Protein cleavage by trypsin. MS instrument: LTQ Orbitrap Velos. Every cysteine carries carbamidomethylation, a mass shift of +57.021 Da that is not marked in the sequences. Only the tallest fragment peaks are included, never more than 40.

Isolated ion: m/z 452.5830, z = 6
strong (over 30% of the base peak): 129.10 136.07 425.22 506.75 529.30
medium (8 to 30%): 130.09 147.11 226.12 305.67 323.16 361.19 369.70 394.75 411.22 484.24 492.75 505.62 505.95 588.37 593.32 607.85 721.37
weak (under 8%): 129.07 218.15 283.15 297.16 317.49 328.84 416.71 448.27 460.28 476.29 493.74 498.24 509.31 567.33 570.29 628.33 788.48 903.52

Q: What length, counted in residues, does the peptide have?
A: Length: 24 residues.

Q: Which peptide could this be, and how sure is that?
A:
#1 GRELHQQYLAGDKPTLDSLKELAK (99%)

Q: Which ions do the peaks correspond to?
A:
* 129.07 = internal AG
* 129.10 = y1-H2O+
* 130.09 = y1-NH3+
* 136.07 = immonium Y
* 147.11 = y1+
* 218.15 = y2+
* 297.16 = b5++
* 361.19 = b6++
* 394.75 = y7++
* 416.71 = b7-NH3++
* 425.22 = b7++
* 448.27 = y12+++
* 460.28 = y4+
* 498.24 = b8-NH3++
* 505.62 = y14+++
* 505.95 = y14+++ M+1
* 506.75 = b8++
* 529.30 = y15+++
* 588.37 = y5+
* 593.32 = b5+
* 607.85 = y11++
* 721.37 = b6+
* 788.48 = y7+
* 903.52 = y8+

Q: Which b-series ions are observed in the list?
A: b5, b6, b7 and b8.